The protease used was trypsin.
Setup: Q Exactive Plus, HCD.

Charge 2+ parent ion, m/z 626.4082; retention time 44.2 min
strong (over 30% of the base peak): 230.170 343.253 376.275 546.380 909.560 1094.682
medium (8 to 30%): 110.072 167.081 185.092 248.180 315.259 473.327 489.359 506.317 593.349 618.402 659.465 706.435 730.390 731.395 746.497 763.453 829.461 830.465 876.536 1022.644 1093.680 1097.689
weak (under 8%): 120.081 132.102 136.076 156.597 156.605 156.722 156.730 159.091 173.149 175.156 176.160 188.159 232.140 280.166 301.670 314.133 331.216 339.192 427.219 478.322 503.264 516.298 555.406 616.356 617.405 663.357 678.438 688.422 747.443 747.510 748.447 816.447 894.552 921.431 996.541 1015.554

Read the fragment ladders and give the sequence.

Neutral precursor mass: 1250.802 Da, from m/z 626.4082 at charge 2+.

y ladder from the C-terminus, baseline water + proton = 19.018:
y1 376.275: +357.257 = K(+229.16)
y2 489.359: +113.084 = L/I
y3 546.380: +57.021 = G
y4 659.465: +113.085 = L/I
y5 746.497: +87.032 = S
y6 909.560: +163.063 = Y
What remains between the final y ion and the whole peptide (MH+)? 342.25 = L/I with the terminal +229.16

b ions read from the N-terminal end; the starting point is a proton (1.007):
b1 343.253: +342.246 = L/I with the terminal +229.16
b2 506.317: +163.064 = Y
b3 593.349: +87.032 = S
b4 706.435: +113.086 = L/I
b5 763.453: +57.018 = G
b6 876.536: +113.083 = L/I
Spacing between the final b ion and MH+ minus water: 357.26 = K(+229.16)

The peptide comes out as (+229.16)-LYSLGLK(+229.16), calculated mass 1250.800 Da. The steps do not tell L from I, so the letters chosen there are not shown by the ladders.

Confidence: confident
Fragment ions: 136.08 is imm(Y) | 230.17 is cleaved tag | 315.26 is a1 | 343.25 is b1 | 376.28 is y1 | 478.32 is a2 | 489.36 is y2 | 506.32 is b2 | 546.38 is y3 | 593.35 is b3 | 617.41 is precursor-H2O++ | 659.47 is y4 | 678.44 is a4 | 688.42 is b4-H2O | 706.44 is b4 | 746.50 is y5 | 763.45 is b5 | 876.54 is b6 | 909.56 is y6
Probable second peptide in the scan: (+229.16)-TQGVDVPSLEELK(+229.16) (3+), giving 516.30 is b3 | 618.40 is y3 | 730.39 is b5 | 747.44 is y4 | 829.46 is b6